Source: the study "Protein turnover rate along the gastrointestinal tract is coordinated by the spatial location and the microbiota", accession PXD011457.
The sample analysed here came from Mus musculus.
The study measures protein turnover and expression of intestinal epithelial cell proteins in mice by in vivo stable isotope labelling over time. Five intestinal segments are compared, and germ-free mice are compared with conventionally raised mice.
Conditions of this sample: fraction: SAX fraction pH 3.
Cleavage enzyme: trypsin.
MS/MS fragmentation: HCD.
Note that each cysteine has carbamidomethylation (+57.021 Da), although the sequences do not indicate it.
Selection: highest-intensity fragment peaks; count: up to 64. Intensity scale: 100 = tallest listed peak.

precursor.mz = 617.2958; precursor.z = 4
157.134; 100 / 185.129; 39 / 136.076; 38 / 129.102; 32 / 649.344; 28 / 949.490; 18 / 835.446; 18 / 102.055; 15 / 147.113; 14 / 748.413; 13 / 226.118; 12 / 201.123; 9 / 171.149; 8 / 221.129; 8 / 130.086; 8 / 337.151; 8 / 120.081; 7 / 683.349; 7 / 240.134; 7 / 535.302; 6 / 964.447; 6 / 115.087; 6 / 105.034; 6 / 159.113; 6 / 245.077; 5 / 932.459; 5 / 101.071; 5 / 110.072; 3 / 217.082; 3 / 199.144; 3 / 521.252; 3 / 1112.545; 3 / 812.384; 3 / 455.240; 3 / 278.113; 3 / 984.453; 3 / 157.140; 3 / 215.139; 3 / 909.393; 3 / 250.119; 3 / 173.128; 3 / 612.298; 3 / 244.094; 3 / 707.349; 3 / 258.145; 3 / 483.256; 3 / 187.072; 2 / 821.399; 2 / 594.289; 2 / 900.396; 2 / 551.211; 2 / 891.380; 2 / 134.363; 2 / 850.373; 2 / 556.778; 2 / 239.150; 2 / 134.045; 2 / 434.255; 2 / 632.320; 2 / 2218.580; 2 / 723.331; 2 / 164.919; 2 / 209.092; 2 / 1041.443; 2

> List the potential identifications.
{"AIEPQKEEADENYNSVNTRMK": "secure"}

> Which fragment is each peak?
101.071 (imm Q), 102.055 (imm E), 129.102 (y1-18), 130.086 (y1-17), 136.076 (imm Y), 147.113 (y1), 157.134 (a2), 185.129 (b2), 187.072 (int. AD), 217.082 (int. DE-28), 226.118 (int. PQ), 240.134 (int. KE-18), 244.094 (int. EN), 245.077 (int. DE), 250.119 (int. NY-28), 258.145 (int. KE), 278.113 (int. NY), 434.255 (y3), 483.256 (int. EPQK), 535.302 (y4), 556.778 (y9^2), 612.298 (int. PQKEE), 632.320 (y5-17), 649.344 (y5), 748.413 (y6), 835.446 (y7), 900.396 (y15^2), 932.459 (y8-17), 949.490 (y8), 964.447 (y16^2), 1112.545 (y9)